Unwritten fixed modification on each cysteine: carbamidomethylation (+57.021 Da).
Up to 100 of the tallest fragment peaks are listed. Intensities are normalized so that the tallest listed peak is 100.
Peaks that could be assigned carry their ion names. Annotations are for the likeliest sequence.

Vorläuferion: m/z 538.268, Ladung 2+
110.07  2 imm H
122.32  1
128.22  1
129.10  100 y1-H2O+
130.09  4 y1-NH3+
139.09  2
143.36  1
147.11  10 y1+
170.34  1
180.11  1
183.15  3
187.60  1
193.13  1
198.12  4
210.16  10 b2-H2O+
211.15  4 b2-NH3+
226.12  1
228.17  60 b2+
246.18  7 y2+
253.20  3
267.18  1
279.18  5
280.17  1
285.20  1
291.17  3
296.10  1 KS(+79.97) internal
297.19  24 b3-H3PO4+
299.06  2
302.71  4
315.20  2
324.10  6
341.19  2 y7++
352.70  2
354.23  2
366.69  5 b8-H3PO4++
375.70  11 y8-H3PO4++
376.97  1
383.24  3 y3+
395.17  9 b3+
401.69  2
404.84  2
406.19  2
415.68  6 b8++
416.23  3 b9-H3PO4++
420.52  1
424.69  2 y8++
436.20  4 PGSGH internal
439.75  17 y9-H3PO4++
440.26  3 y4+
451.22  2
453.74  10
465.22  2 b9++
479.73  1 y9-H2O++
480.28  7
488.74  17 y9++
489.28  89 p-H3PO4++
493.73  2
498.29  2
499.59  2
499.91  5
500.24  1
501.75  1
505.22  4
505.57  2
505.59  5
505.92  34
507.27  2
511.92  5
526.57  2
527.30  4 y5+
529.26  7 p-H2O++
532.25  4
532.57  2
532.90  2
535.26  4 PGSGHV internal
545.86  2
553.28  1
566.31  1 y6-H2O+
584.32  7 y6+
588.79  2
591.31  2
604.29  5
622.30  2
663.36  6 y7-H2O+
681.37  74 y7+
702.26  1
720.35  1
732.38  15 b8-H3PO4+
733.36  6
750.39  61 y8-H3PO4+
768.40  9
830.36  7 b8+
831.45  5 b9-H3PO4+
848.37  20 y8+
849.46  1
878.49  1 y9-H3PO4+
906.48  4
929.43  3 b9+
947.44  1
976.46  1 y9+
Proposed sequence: VKS(+79.97)PGSGHVK, near certain
Modifications: phosphorylation on S3
Elemental formula: C43H75N14O16P
Matched intensity: 76%
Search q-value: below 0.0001
Protein: Tripartite motif-containing protein 2 (TRIM2, Q9C040)
Position in protein: 438-447
Organism: Homo sapiens
Order not shown by the fragments: none

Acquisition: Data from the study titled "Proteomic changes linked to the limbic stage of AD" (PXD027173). Species: Homo sapiens. Sample conditions: material: brain tissue, perirhinal cortex; clinical group: Alzheimer's disease (Braak stage III-IV); extract: Fe(III)-IMAC phosphopeptide enrichment. Protease used: trypsin. Instrument used: Q Exactive HF. Fragmentation used: HCD.